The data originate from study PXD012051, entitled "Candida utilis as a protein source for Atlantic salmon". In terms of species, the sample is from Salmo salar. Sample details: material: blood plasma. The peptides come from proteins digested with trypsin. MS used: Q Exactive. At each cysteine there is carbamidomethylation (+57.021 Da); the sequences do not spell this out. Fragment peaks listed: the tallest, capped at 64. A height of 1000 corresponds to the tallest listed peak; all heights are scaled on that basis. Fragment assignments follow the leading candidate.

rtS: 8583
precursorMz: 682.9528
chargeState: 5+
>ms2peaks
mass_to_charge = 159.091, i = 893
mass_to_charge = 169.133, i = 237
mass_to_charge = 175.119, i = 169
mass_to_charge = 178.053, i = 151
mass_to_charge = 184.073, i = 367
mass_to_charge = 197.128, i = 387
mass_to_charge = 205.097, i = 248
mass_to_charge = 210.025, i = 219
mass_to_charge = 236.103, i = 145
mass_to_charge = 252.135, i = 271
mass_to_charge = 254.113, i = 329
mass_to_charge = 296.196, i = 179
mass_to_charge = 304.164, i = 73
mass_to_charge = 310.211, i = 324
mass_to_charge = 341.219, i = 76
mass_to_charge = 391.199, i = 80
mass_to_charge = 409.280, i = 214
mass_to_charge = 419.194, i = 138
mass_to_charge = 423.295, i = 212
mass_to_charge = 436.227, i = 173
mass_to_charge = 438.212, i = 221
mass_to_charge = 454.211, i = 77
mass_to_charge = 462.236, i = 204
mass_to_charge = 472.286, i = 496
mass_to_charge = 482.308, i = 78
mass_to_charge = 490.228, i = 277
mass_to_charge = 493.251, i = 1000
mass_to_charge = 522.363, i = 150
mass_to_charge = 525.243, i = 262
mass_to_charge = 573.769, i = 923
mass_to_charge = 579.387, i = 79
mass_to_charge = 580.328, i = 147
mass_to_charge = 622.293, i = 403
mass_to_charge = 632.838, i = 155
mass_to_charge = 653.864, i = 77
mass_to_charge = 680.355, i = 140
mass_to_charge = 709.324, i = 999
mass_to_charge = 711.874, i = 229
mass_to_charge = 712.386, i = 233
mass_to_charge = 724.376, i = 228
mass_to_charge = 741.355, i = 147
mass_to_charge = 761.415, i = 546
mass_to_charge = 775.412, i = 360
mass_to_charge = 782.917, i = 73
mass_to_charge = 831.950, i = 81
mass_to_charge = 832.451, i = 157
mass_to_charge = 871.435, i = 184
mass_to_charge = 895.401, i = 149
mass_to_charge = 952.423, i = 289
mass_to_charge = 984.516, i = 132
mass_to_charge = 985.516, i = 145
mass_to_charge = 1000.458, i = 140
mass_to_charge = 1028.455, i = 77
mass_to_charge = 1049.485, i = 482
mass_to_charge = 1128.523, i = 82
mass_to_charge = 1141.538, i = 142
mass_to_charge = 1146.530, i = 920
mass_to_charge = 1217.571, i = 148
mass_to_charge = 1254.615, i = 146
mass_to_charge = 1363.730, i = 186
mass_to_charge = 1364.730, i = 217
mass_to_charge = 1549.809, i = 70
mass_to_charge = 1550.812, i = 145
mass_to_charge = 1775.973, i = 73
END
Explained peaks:
175.12 y1 +R
436.23 y3 +FN
493.25 y4 +G
622.29 y5 +E
709.32 y6 +S
895.40 y7 +W
952.42 y8 +G
1049.49 y9 +P
525.24 y9++
1146.53 y10 +P
573.77 y10++
1217.57 y11 +A
197.13 b2 +VP
296.20 b3 +V
409.28 b4 +L
522.36 b5 +L
579.39 b6 +G
580.33 b11++
653.86 b12++ +F
1363.73 b13 +G
1549.81 b14 +W
775.41 b14++
831.95 b15++ +I
1775.97 b16 +L
1128.52 y10-H2O
169.13 a2
205.10 FG internal
252.14 PPG internal
310.21 PVL internal
419.19 PSSF internal
423.30 PVLL internal
438.21 PPGW internal
490.23 PSSFA internal
159.09 imm. W
832.45 b15++ M+1
1364.73 b13 M+1
Putative IDs: {"VPVLLGVTNHEFGWILPSSFAPPGWSEGFNR": "99%"}
Calculated monoisotopic mass: 3409.7248 Da; Precursor error: +0.8 ppm; Share of listed intensity explained: 68%; Measured neutral mass: 3409.728 Da